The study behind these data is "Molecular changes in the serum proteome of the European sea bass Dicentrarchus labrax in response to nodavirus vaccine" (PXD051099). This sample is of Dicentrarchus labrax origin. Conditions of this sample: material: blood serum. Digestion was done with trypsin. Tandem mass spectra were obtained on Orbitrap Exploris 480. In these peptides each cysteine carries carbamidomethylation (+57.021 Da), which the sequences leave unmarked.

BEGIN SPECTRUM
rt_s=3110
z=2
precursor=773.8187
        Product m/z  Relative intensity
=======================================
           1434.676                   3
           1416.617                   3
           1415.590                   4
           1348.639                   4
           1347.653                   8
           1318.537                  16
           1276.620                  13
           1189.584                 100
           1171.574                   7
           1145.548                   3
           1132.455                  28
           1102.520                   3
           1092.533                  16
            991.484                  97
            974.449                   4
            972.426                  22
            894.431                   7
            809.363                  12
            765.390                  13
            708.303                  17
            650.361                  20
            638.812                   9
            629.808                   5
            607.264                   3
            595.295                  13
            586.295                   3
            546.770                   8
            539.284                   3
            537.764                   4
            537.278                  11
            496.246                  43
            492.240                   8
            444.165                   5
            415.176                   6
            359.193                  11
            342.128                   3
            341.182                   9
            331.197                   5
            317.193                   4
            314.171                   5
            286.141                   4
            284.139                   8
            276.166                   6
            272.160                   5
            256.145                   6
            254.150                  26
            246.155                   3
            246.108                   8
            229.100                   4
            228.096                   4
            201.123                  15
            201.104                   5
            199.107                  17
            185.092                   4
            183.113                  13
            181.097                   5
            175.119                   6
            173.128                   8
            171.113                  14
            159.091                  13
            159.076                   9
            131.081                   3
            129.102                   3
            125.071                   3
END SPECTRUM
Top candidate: MPWCYTTDSETR
ID confidence: 99%
Other possibilities: none close
PTMs: only the fixed ones
Calculated monoisotopic mass: 1545.6228 Da
Error: +0.0 ppm
Bond coverage: 9 of 11
Taxon: Dicentrarchus labrax
Precursor neutral mass: 1545.623 Da
Assignments: {"159.091": "W immonium", "175.119": "y1", "201.104": "a2", "229.100": "b2", "276.166": "y2", "415.176": "b3", "492.240": "y4", "607.264": "y5", "809.363": "y7", "972.426": "y8", "1132.455": "y9", "1318.537": "y10", "1415.590": "y11"}
Further peaks fit a co-eluting peptide: LSASPTPEDLGYAAR [z=2] - b2 201.123, y2 246.155, b3 272.160, y3 317.193, b4 359.193, y5 537.278, y6 650.361, y7 765.390, y8 894.431, y9 991.484, y10 1092.533, y11 1189.584, y12 1276.620, y13 1347.653, y14 1434.676